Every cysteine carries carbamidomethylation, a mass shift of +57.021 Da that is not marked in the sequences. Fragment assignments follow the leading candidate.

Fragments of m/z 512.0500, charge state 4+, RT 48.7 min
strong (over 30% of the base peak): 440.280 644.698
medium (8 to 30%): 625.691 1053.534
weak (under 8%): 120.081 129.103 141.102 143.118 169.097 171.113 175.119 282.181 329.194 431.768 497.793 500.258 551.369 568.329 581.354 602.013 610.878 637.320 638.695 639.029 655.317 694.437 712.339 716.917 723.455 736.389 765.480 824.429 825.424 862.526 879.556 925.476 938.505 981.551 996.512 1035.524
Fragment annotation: 175.119 -> y1, 329.194 -> y3, 879.556 -> y8, 440.280 -> y8²⁺, 497.793 -> y9²⁺, 610.878 -> y11²⁺, 716.917 -> y13²⁺, 568.329 -> y15³⁺, 602.013 -> y16³⁺, 625.691 -> y17³⁺, 644.698 -> y18³⁺, 171.113 -> b2, 825.424 -> b8, 938.505 -> b9, 581.354 -> y5-NH3, 694.437 -> y6-NH3, 765.480 -> y7-NH3, 862.526 -> y8-NH3, 431.768 -> y8-NH3²⁺, 143.118 -> a2, 141.102 -> int(PA-CO), 169.097 -> int(PA), 282.181 -> int(PAL), 551.369 -> int(PALLR)
Ranking: {"IGATNRPDLLDPALLRPGR": "45%", "IGATNRPDIIDPAILRPGR": "45%"}
These differ only by I and L, which have the same mass.

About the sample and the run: Sample source (organism): Homo sapiens. Spectra were acquired by HCD fragmentation.